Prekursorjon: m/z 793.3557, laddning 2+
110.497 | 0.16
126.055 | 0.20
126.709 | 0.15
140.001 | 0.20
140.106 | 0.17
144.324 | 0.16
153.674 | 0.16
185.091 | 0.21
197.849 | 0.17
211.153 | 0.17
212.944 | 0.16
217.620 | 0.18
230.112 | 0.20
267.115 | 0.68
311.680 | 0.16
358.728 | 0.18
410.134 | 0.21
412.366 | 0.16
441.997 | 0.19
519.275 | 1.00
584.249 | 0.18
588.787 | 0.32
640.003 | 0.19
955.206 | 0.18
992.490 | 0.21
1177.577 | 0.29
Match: MYDPSGDSTIPSTSK
Posterior probability: 60%
Lower-ranked matches: none found
Neutral mass: 1584.697 Da
Ion assignments:
110.497 | 0.16 <?>
126.055 | 0.20 <?>
126.709 | 0.15 <?>
140.001 | 0.20 <?>
140.106 | 0.17 <?>
144.324 | 0.16 <?>
153.674 | 0.16 <?>
185.091 | 0.21 <?>
197.849 | 0.17 <?>
211.153 | 0.17 <?>
212.944 | 0.16 <?>
217.620 | 0.18 <?>
230.112 | 0.20 <?>
267.115 | 0.68 <a(2)>
311.680 | 0.16 <?>
358.728 | 0.18 <?>
410.134 | 0.21 <b(3)>
412.366 | 0.16 <?>
441.997 | 0.19 <?>
519.275 | 1.00 <y(5)>
584.249 | 0.18 <?>
588.787 | 0.32 <y(12)(2+)>
640.003 | 0.19 <?>
955.206 | 0.18 <?>
992.490 | 0.21 <y(10)>
1177.577 | 0.29 <?>

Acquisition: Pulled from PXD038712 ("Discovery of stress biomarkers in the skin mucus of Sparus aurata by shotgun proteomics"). Source species: Sparus aurata. Recorded for this sample: material: skin mucus; treatment: hypoxia. Peptides were produced with trypsin as the protease. Spectra from Q Exactive.